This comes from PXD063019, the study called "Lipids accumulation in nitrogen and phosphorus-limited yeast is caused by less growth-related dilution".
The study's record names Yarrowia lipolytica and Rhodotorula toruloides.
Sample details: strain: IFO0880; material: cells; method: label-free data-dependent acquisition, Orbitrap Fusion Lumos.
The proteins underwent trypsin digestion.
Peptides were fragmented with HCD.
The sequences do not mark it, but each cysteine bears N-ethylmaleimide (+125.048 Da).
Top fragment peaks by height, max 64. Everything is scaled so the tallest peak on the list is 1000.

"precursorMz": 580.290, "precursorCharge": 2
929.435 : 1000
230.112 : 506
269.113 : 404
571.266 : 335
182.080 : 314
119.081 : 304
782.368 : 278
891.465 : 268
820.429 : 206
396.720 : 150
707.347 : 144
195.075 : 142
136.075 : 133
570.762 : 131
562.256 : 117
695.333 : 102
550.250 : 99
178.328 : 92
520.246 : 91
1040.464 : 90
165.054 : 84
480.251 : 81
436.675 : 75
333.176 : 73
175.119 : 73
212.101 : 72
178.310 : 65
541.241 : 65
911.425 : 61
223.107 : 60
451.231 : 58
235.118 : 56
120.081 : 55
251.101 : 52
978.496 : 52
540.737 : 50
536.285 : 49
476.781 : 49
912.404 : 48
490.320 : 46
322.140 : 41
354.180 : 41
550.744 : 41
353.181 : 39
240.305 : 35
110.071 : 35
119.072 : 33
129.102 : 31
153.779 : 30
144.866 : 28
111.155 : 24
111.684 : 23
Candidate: AELHQQLASY
How sure: very high, 99%
Calculated monoisotopic mass: 1158.5669 Da; Bonds covered: 6 of 9; Precursor neutral mass: 1158.565 Da; Order taken from the database: A1-E2, L3-H4
Fragment assignments:
* 110.071 = imm H
* 136.075 = imm Y
* 182.080 = y(1)+
* 251.101 = y(2)-H2O+
* 269.113 = y(2)+
* 322.140 = y(3)-H2O+
* 354.180 = b(6)++
* 451.231 = b(4)+
* 480.251 = y(8)++
* 562.256 = b(5)-NH3+
* 707.347 = b(6)+
* 820.429 = b(7)+
* 891.465 = b(8)+
* 978.496 = b(9)+